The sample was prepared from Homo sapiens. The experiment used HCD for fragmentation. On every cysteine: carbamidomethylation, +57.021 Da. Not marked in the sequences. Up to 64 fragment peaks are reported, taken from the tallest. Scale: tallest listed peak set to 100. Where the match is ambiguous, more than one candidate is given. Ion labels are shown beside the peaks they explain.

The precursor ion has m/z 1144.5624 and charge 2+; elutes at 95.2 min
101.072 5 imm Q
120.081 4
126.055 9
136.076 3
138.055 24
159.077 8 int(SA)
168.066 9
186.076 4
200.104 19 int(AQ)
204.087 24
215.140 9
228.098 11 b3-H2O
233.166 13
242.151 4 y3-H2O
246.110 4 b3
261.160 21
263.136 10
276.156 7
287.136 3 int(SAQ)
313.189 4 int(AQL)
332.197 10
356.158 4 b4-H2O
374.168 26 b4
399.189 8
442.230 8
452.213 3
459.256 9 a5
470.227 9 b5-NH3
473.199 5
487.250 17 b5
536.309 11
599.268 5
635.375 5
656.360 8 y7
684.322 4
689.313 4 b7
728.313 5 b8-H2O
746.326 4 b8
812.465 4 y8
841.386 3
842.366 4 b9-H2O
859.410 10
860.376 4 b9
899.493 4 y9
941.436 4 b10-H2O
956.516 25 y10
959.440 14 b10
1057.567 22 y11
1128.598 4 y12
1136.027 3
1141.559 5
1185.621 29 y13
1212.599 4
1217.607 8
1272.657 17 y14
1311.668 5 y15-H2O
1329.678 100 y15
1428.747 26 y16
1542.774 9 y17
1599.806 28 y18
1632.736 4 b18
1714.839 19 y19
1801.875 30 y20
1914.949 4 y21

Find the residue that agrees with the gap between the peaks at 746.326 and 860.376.
Observed 114.050, residue mass 114.043, matched to asparagine (N).

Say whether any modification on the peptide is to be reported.
None to report.

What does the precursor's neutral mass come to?
The m/z less the proton mass (1.00728), all multiplied by 2, is 2287.110 Da.

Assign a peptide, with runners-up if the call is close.
SSAQLSDGNVGSGATGSRPEGLAAV, probability 99%

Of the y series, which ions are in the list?
y7, y8, y9, y10, y11, y12, y13, y14, y15, y16, y17, y18, y19, y20 and y21.

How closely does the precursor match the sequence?
The calculated m/z is 1144.5593, so the error is +2.7 ppm.

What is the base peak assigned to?
The peak at m/z 1329.678 is assigned to y15, which represents the last 15 residues (GSGATGSRPEGLAAV), charge 1+.